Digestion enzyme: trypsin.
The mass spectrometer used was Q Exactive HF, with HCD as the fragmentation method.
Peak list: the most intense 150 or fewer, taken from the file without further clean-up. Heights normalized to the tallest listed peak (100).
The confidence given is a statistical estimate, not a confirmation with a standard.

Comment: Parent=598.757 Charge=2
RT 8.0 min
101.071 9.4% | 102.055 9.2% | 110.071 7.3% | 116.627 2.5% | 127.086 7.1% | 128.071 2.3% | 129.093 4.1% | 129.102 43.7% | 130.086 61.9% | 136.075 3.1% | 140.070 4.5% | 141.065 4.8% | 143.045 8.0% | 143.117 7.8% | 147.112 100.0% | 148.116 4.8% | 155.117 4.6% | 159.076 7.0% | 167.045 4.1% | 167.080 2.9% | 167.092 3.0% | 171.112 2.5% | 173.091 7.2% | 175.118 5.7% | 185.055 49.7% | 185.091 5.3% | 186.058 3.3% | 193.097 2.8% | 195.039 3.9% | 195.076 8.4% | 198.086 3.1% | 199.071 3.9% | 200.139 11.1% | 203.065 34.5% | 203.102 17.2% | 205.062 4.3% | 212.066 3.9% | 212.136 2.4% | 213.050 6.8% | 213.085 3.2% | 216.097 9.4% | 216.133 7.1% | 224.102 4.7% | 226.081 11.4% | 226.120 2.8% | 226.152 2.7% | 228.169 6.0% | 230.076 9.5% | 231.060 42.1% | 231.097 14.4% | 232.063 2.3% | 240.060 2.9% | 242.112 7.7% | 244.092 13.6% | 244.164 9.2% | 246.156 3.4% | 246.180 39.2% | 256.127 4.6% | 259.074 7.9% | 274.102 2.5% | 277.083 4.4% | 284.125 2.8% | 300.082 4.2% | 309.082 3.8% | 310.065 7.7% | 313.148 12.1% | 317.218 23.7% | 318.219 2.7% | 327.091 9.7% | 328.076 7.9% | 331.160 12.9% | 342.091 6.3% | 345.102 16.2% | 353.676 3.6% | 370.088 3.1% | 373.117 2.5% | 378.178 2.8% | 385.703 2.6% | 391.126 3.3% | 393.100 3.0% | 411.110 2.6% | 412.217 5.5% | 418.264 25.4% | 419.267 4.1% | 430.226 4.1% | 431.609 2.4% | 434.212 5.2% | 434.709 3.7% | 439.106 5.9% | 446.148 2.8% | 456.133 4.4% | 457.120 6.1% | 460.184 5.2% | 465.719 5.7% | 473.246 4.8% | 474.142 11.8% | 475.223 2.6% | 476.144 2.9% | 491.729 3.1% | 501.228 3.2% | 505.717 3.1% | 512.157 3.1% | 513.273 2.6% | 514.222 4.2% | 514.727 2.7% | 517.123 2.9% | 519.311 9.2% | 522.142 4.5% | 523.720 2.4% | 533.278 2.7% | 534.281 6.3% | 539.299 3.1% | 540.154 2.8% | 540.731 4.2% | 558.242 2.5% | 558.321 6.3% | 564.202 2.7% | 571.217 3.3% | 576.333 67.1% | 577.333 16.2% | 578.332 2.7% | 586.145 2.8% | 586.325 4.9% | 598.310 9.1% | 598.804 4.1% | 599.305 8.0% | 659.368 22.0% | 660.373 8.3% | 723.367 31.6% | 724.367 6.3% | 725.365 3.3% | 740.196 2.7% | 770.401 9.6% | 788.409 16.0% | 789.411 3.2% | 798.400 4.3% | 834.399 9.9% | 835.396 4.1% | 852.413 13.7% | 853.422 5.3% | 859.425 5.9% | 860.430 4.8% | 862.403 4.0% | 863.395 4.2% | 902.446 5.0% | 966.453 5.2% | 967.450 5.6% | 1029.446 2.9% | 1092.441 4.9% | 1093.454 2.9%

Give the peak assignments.
147.112 is y1 | 576.333 is y6 | 130.086 is y1-NH3 | 129.102 is y1-H2O | 231.060 is b2 | 246.180 is y2 | 203.065 is a2 | 723.367 is y7 | 418.264 is y4 | 317.218 is y3 | 659.368 is y7-CH4SO | 203.102 is int(TT) | 577.333 is y6 13C | 345.102 is b3 | 788.409 is y8-CH4SO | 852.413 is y8 | 244.092 is int(NE) | 331.160 is int(GTTA) | 474.142 is b4 | 226.081 is int(NE-H2O) | 834.399 is y8-H2O | 327.091 is b3-H2O | 230.076 is int(DN) | 216.097 is int(NE-CO) | 519.311 is y5 | 102.055 is imm(E) | 660.373 is y7-CH4SO 13C | 328.076 is b3-NH3 | 259.074 is int(EM(ox)-H2O) | 143.117 is int(AV-CO) | 173.091 is int(TA) | 159.076 is int(GT) | 213.050 is b2-H2O | 558.321 is y6-H2O | 724.367 is y7 13C | 457.120 is b4-NH3 | 228.169 is y2-H2O | 967.450 is y9 13C | 185.091 is int(TT-H2O) | 853.422 is y8 13C | 966.453 is y9 | 148.116 is y1 13C | 141.065 is int(GT-H2O) | 277.083 is int(EM(ox)) | 456.133 is b4-H2O | 205.062 is int(M(ox)G) | 835.396 is y8-H2O 13C | 419.267 is y4 13C | 353.676 is y7-NH3^2 | 725.365 is y7 13C2 | 391.126 is int(NEM(ox)) | 789.411 is y8-CH4SO 13C | 446.148 is a4 | 578.332 is y6 13C2 | 318.219 is y3 13C | 373.117 is int(NEM(ox)-H2O) | 171.112 is int(AV) | 232.063 is b2 13C

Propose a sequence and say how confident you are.
DDNEM(ox)GTTAVK
Probability correct: 99%

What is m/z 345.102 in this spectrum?
m/z 345.102 is labelled b3, which refers to the first 3 residues (DDN), charge 1+.

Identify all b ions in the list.
b2, b3 and b4.

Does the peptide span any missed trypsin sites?
Zero.

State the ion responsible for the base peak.
m/z 147.112 is due to y1, that is, the last residue (K), charge 1+.